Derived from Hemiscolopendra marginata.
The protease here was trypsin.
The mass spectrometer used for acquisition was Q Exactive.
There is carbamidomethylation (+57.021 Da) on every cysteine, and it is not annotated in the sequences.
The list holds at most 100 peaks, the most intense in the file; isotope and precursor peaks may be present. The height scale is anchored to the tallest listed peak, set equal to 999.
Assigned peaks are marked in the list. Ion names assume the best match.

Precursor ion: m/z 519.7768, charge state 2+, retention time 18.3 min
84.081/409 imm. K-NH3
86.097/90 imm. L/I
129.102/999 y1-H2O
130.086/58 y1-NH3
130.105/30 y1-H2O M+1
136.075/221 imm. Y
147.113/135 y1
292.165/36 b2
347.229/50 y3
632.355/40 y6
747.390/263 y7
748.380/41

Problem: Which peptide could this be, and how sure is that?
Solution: YKDAVDSLK [near certain, 99%]

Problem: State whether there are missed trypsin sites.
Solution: Missed sites: 1, after K2.

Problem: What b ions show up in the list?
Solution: b2.